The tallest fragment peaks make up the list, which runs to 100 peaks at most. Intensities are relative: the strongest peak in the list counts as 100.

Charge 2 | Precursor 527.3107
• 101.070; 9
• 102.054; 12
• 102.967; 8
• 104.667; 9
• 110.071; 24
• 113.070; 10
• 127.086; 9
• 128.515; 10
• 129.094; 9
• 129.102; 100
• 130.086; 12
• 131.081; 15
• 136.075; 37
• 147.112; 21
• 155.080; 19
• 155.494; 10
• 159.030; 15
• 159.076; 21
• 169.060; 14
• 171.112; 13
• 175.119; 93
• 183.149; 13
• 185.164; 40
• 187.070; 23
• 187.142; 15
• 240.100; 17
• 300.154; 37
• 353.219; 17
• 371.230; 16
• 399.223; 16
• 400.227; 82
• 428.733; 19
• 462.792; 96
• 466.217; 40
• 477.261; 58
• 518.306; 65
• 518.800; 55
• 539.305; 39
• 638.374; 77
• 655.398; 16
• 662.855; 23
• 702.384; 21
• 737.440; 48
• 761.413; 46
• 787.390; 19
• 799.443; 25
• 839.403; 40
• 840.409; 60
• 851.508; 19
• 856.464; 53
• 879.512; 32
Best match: EGLVVRPQR, very high, 98%
Molecular formula: C45H80N16O13 | Calculated mass: 1052.6091 Da | Precursor error: -2.1 ppm | Bond coverage: 6 of 8 | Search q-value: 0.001 | Protein: Small ribosomal subunit protein mS26 (MRPS26, Q9BYN8) | Location: 194-202 | Protein's organism: Homo sapiens | Order not shown by the fragments: V5-R6, P7-Q8
Peaks accounted for: 101.070 [imm. Q], 102.054 [a1], 159.076 [a2], 169.060 [b2-H2O], 171.112 [internal-GL], 175.119 [y1], 187.070 [b2], 300.154 [b3], 371.230 [a4], 399.223 [b4], 400.227 [y3], 462.792 [y8^2], 518.306 [precursor-H2O^2], 518.800 [precursor-NH3^2], 539.305 [y4-NH3], 638.374 [y5-NH3], 655.398 [y5], 737.440 [y6-NH3], 851.508 [a8], 879.512 [b8]

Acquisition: In terms of species, the sample is from Homo sapiens. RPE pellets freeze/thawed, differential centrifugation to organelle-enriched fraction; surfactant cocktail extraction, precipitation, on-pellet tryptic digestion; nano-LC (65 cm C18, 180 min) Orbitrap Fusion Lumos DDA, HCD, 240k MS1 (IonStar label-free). Sample conditions: material: retinal pigment epithelium, organelle-enriched fraction; clinical group: no AMD (Minnesota Grading System stage 1). Protease: trypsin. The experiment used Orbitrap Fusion Lumos as its mass spectrometer.